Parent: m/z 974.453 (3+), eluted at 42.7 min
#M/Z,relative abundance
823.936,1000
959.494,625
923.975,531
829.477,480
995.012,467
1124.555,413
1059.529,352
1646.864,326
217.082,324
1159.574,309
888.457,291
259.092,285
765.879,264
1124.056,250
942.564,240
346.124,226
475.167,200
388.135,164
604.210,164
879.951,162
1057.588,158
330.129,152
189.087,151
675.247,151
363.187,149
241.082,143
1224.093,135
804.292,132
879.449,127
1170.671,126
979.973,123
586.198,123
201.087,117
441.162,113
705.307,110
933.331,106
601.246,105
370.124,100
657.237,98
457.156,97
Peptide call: SEEEEAEEAAAEPESYLDLPKQISEK
How sure: firm
Other contenders: none
Calculated monoisotopic mass: 2920.3349 Da
Residues the ladder does not order: S1-E2, P13-Y16, P20-I23, S24-K26
Fragment ions: 189.087 (a2); 201.087 (int. EA); 217.082 (b2); 241.082 (int. EE-H2O); 259.092 (int. EE); 330.129 (int. EEA); 346.124 (b3); 363.187 (y3); 370.124 (int. EEE-H2O); 388.135 (int. EEE); 457.156 (b4-H2O); 475.167 (b4); 586.198 (b5-H2O); 604.210 (b5); 657.237 (b6-H2O); 675.247 (b6); 705.307 (int. PESYLD); 804.292 (b7); 823.936 (y14++); 829.477 (y7); 879.449 (y15-H2O++); 879.951 (y15-NH3++); 888.457 (y15++); 923.975 (y16++); 933.331 (b8); 942.564 (y8); 959.494 (y17++); 995.012 (y18++); 1057.588 (y9); 1059.529 (y19++); 1124.056 (y20++); 1124.555 (y20++ M+1); 1159.574 (y21++); 1170.671 (y10); 1224.093 (y22++); 1646.864 (y14)

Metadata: Sample conditions: run type: standard. Fragmentation used: HCD. No biological sample was used; the peptides were synthesised.